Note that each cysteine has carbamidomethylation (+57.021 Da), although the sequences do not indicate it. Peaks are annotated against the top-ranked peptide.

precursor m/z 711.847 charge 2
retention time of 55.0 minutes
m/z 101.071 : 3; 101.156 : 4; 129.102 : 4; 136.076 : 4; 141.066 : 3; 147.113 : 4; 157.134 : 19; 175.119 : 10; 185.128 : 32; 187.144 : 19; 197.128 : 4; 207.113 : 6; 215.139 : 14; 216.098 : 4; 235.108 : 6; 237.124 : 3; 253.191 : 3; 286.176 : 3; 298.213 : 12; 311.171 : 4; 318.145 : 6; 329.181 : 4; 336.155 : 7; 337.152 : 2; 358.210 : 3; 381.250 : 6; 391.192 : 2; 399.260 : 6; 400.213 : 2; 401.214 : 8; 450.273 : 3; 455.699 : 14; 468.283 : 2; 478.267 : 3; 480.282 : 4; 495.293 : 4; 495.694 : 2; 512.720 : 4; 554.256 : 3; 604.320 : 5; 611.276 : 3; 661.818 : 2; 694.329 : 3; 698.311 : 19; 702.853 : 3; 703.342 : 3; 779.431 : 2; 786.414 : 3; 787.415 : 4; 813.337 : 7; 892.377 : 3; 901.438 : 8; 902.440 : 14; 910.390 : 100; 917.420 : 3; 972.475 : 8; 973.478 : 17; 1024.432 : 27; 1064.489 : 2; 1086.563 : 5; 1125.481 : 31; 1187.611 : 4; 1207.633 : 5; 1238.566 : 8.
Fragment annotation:
175.12  y1
391.19  y3
554.26  y4
698.31  y6
813.34  y7
910.39  y8
455.70  y8 2+
1024.43  y9
512.72  y9 2+
1125.48  y10
1238.57  y11
185.13  b2
298.21  b3
399.26  b4
892.38  y8-H2O
611.28  y11-NH3 2+
381.25  b4-H2O
495.29  b5-H2O
157.13  a2
216.10  internal-TN
311.17  internal-LTN-H2O
329.18  internal-LTN
136.08  imm Y
Rank 1: ALLTNPDGSYTDR, high
Mods: none
Calculated monoisotopic mass: 1421.6787 Da
Intensity explained: 61%
Bonds covered: 9 of 12
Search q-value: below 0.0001
Measured neutral mass: 1421.679 Da
Order not fixed by the main ion series: A1-L2, G8-S9, T11-D12
Apparently also in the isolation window: TIANDKLADYGLK, 2+, precursor 711.39. Ions: y1 147.11, b2 215.14, b3 286.18, y4 480.28, y7 779.43, y11 1207.63

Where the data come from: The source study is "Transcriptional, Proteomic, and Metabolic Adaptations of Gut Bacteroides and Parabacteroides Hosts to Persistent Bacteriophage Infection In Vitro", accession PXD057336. Digestion protease: trypsin. Precursors were fragmented using HCD; instrument: Orbitrap Exploris 480.